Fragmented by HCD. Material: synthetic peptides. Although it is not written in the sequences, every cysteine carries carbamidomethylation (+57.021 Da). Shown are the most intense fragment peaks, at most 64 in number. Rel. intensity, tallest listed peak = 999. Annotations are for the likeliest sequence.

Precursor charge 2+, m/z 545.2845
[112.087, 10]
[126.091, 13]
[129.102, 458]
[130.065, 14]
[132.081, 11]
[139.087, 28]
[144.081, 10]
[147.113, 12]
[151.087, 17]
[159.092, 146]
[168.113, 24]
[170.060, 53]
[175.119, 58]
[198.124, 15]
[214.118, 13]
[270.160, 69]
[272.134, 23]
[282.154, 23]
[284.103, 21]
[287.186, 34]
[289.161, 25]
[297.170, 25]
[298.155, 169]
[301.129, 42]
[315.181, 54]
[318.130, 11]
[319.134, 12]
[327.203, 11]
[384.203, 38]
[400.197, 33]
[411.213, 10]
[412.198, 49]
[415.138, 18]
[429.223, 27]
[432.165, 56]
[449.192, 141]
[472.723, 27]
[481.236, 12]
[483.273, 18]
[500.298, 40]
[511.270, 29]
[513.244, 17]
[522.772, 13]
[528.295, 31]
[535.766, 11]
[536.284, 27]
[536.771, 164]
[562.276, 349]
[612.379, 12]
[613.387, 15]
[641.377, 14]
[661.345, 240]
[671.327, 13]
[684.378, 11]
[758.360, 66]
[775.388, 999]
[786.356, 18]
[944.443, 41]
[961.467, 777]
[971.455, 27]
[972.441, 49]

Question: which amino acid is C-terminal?
R, that is, arginine.

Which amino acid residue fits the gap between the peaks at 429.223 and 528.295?
Measured gap 99.072 versus residue mass 99.068: a match to valine (V).

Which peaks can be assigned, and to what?
175.12 [y1+]; 289.16 [y2+]; 449.19 [y3+]; 562.28 [y4+]; 661.35 [y5+]; 775.39 [y6+]; 961.47 [y7+]; 481.24 [y7++]; 315.18 [b2+]; 429.22 [b3+]; 528.30 [b4+]; 641.38 [b5+]; 272.13 [y2-NH3+]; 432.17 [y3-NH3+]; 758.36 [y6-NH3+]; 944.44 [y7-NH3+]; 472.72 [y7-NH3++]; 297.17 [b2-H2O+]; 298.16 [b2-NH3+]; 411.21 [b3-H2O+]; 412.20 [b3-NH3+]; 511.27 [b4-NH3+]; 287.19 [a2+]; 500.30 [a4+]; 536.28 [parent-H2O++]; 536.77 [parent-NH3++]; 214.12 [internal NV]; 301.13 [internal WN]; 327.20 [internal NVI]; 400.20 [internal WNV]; 112.09 [imm(R-NH3)]; 159.09 [imm(W)]

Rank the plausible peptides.
KWNVICNR
How sure: almost certain, 99%
Other candidates: none

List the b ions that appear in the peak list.
b2, b3, b4 and b5.

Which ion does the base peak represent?
Peak m/z 775.388 -> y6+: the last 6 residues (NVICNR), charge 1+.